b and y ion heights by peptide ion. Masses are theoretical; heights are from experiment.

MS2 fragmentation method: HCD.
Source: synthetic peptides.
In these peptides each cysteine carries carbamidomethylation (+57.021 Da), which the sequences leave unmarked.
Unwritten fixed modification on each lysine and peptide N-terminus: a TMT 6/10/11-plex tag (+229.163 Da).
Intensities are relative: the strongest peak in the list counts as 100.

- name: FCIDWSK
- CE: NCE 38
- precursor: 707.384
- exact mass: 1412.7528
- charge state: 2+
m/e  rel. int. (%)  Ion
376.276  33  y1
377.239  39  b1
463.308  39  y2
537.269  45  b2
649.387  82  y3
764.414  32  y4
765.380  100  b4
877.498  12  y5
951.460  11  b5
1037.529  20  y6
//

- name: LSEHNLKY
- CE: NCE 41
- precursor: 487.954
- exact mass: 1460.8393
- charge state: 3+
m/e  rel. int. (%)  Ion
182.081  5  y1
343.254  17  b1
348.698  22  b4^2
405.719  14  b5^2
430.286  32  b2
462.261  1  b6^2
539.339  31  y2
559.329  100  b3
652.423  12  y3
696.388  9  b4
766.466  10  y4
810.431  3  b5
923.515  3  b6
//

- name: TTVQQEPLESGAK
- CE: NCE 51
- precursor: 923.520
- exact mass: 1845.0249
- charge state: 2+
m/e  rel. int. (%)  Ion
331.218  92  b1
376.276  25  y1
432.266  100  b2
447.313  8  y2
504.334  15  y3
531.334  39  b3
591.366  13  y4
659.393  30  b4
720.409  4  y5
787.451  7  b5
833.493  1  y6
916.494  2  b6
930.546  3  y7
//

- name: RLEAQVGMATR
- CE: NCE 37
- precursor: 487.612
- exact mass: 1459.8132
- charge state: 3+
m/e  rel. int. (%)  Ion
175.119  100  y1
193.639  14  b1^2
276.167  6  y2
314.703  37  b3^2
347.204  16  y3
350.221  11  b4^2
414.250  46  b5^2
463.785  9  b6^2
478.244  19  y4
492.295  68  b7^2
535.266  98  y5
557.816  46  b8^2
593.334  31  b9^2
628.398  5  b3
634.334  42  y6
643.858  16  b10^2
699.435  7  b4
762.393  16  y7
827.494  14  b5
833.430  16  y8
983.584  10  b7
1075.556  6  y10
//

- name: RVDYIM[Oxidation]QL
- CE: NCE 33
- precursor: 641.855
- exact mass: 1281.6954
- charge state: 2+
m/e  rel. int. (%)  Ion
132.102  9  y1
260.160  26  y2
382.219  37  b4^2
386.271  9  b1
407.196  31  y3
438.761  51  b5^2
485.340  4  b2
512.278  87  b6^2
520.280  5  y4
576.308  100  b7^2
600.367  86  b3
683.343  7  y5
763.430  35  b4
876.514  42  b5
1023.549  17  b6
//

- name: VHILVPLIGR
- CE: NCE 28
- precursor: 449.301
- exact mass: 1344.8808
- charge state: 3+
m/e  rel. int. (%)  Ion
175.119  2  y1
232.140  2  y2
233.652  7  b2^2
278.184  43  y5^2
290.194  51  b3^2
327.719  3  y6^2
329.239  4  b1
345.224  11  y3
346.736  57  b4^2
396.271  10  b5^2
458.309  9  y4
466.298  51  b2
555.361  100  y5
579.382  28  b3
654.430  15  y6
692.466  15  b4
767.514  8  y7
791.534  7  b5
//

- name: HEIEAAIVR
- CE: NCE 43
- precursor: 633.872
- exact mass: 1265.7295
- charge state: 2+
m/e  rel. int. (%)  Ion
175.119  100  y1
274.187  14  y2
367.229  39  b1
369.703  53  b4^2
387.271  7  y3
405.221  58  b5^2
440.740  6  b6^2
458.309  9  y4
496.272  62  b2
497.282  9  b7^2
529.346  49  y5
609.356  23  b3
658.388  11  y6
738.398  40  b4
771.472  33  y7
809.435  45  b5
880.473  58  b6
900.515  31  y8
993.557  10  b7
//

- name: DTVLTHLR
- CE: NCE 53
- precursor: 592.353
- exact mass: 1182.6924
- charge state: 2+
m/e  rel. int. (%)  Ion
175.119  90  y1
288.203  15  y2
345.197  60  b1
425.262  7  y3
446.245  100  b2
526.310  8  y4
545.313  89  b3
658.397  42  b4
759.445  4  b5
839.510  4  y7
//

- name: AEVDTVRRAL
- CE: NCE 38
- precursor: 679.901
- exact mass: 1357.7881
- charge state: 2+
m/e  rel. int. (%)  Ion
301.207  22  b1
358.232  11  y6^2
359.240  28  y3
430.250  40  b2
465.280  4  y8^2
500.785  7  b7^2
515.341  5  y4
529.318  13  b3
578.835  29  b8^2
614.354  21  b9^2
644.345  100  b4
715.457  60  y6
745.393  11  b5
830.484  4  y7
844.461  7  b6
929.553  8  y8
1000.562  8  b7
1058.595  4  y9
//

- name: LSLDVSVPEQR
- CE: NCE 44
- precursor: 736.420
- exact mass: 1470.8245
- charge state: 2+
m/e  rel. int. (%)  Ion
175.119  56  y1
303.178  77  y2
343.254  46  b1
430.286  34  b2
432.220  2  y3
529.273  36  y4
543.370  12  b3
628.341  7  y5
658.397  100  b4
715.373  11  y6
757.466  28  b5
814.442  55  y7
844.498  45  b6
929.469  8  y8
943.566  7  b7
1042.553  3  y9
1129.585  13  y10
1169.661  1  b9
//

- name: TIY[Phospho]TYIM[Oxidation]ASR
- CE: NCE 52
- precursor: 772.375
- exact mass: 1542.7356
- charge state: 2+
m/e  rel. int. (%)  Ion
175.119  99  y1
262.151  23  y2
297.157  2  y5^2
331.218  100  b1
333.188  29  y3
444.302  55  b2
687.332  19  b3
788.379  9  b4
951.443  2  b5
//